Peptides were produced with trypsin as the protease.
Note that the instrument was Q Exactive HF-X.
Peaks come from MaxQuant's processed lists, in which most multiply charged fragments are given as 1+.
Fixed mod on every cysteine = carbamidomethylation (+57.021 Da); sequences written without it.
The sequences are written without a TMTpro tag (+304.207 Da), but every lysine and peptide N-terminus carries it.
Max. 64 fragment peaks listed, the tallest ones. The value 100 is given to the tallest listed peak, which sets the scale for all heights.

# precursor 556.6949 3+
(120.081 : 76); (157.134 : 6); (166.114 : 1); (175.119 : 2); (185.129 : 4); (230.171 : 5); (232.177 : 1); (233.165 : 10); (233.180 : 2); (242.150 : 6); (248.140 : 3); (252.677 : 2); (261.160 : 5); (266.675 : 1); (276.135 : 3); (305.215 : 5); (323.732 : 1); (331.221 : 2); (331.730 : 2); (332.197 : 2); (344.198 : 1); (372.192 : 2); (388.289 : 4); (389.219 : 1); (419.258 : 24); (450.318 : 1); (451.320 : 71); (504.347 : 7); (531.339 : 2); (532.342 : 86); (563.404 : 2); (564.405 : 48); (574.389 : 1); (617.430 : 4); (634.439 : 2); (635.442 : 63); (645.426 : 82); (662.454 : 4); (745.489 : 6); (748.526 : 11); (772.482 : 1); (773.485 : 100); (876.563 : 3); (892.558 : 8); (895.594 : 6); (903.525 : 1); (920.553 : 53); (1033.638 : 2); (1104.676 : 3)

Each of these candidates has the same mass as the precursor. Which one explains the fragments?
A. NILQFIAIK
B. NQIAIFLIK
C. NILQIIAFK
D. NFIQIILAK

A
b and y ion matches: 12 for A, 4 for B, 6 for C and 6 for D.

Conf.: 0.99
Explained peaks:
ion	m/z
y1	451.320
y2	564.405
y3	635.442
y4	748.526
y5	895.594
b1	419.258
b2	532.342
b3	645.426
b4	773.485
b5	920.553
b6	1033.638
b7	1104.676
b5-NH3	903.525
a2	504.347
a3	617.430
a4	745.489
a5	892.558
int IA-CO	157.134
int IA	185.129
int FI-CO	233.165
int LQ	242.150
int QF-CO	248.140
int FI	261.160
int QF	276.135
int FIA	332.197
int LQF	389.219
immonium F	120.081
cleaved tag	305.215